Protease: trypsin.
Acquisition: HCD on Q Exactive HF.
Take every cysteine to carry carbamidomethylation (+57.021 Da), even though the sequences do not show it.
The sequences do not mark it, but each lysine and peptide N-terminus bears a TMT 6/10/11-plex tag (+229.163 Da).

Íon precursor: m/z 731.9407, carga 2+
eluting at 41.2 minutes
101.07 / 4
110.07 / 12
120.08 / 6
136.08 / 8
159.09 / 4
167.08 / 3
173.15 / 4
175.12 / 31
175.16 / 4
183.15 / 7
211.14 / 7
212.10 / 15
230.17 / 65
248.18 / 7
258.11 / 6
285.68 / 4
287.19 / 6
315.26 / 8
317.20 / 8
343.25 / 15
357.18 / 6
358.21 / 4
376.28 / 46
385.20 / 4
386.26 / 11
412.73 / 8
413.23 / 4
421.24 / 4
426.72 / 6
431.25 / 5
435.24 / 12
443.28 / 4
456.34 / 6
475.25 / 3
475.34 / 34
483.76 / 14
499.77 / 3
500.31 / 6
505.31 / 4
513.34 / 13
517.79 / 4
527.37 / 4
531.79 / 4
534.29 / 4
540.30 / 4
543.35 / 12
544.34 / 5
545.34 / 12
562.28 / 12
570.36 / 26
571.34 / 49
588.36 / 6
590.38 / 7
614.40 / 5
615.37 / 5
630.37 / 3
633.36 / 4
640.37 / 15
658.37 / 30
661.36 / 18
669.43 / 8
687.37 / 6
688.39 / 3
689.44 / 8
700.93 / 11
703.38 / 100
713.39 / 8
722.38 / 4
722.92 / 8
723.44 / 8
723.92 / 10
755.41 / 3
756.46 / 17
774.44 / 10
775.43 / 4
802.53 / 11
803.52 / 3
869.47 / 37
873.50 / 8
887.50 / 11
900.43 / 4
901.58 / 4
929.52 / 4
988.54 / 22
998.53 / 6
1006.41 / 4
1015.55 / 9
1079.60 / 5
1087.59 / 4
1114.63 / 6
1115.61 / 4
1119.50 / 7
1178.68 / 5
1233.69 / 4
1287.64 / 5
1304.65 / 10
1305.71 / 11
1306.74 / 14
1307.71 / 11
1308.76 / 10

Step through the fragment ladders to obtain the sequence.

The precursor sits at m/z 731.9407 with charge 2+, so the neutral mass is 1461.867 Da.

y series, read from the C-terminus, beginning at water plus a proton (19.018):
y1 376.28: +357.26 = K(+229.16)
y2 475.34: +99.06 = V
y3 590.38: +115.04 = D
y4 689.44: +99.06 = V
y5 802.53: +113.09 = L/I
Interval from the last y ion to the full peptide (MH+): 660.34 = an unresolved gap

Series: b; read from: N-terminus; start: a proton (1.007):
b1 317.20: +316.19 = S with the terminal +229.16
b2 431.25: +114.05 = N
b3 562.28: +131.03 = M
b4 661.36: +99.08 = V
b5 774.44: +113.08 = L/I
b6 873.50: +99.06 = V
b7 988.54: +115.04 = D
b8 1087.59: +99.05 = V
(MH+ - H2O) less the final b ion: 357.27 = K(+229.16)

Answer: the peptide is SNMVIVDVK, with calculated mass 1461.863 Da. Telling L from I takes more than these masses.

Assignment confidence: very high, 99%
Peaks accounted for: cleaved tag = 230.17, b1 = 317.20, y1 = 376.28, b2 = 431.25, y2 = 475.34, a3 = 534.29, b3 = 562.28, y3 = 590.38, a4 = 633.36, b4 = 661.36, y4 = 689.44, parent-H2O^2 = 722.92, parent-NH3^2 = 723.44, b5 = 774.44, y5 = 802.53, b6 = 873.50, y6 = 901.58, b7 = 988.54, b8 = 1087.59